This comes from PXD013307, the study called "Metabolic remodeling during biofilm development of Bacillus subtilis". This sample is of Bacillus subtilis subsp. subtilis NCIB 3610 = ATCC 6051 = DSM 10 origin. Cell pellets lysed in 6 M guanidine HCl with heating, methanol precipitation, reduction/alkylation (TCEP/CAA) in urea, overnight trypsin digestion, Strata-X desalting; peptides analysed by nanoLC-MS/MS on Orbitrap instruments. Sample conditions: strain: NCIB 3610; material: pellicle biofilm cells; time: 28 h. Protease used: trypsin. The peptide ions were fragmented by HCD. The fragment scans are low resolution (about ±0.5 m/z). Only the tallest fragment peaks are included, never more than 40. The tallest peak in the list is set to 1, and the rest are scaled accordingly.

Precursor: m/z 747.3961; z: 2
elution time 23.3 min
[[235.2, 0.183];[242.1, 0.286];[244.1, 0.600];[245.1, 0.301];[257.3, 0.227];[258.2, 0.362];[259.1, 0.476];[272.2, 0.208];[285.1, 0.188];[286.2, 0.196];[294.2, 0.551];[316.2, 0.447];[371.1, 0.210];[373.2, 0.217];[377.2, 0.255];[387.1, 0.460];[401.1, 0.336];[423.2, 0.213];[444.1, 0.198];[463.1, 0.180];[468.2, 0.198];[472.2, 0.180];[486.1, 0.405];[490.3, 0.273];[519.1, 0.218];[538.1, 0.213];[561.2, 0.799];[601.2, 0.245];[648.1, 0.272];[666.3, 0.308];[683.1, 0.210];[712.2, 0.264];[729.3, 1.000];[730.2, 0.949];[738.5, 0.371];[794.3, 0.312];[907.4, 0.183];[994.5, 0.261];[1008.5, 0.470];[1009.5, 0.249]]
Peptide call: AAEDVTIKKDEFK
Assignment confidence: 99%
Chemical formula: C66H108N16O23; Backbone bonds with an ion: 9 of 12; Protein match: Deoxyuridine 5'-triphosphate nucleotidohydrolase YncF (yncF, O31801); Residues: 30-42; Protein's organism: Bacillus subtilis; Precursor neutral mass: 1492.778 Da
Annotation:
a3	244.1
y2	294.2
y8	1008.5
b4	387.1
b5	486.1
parent-H2O++	738.5
y6	794.3
y5	666.3
y8 isotope	1009.5
y3	423.2
y4	538.1
b3	272.2
b5-H2O	468.2
y7	907.4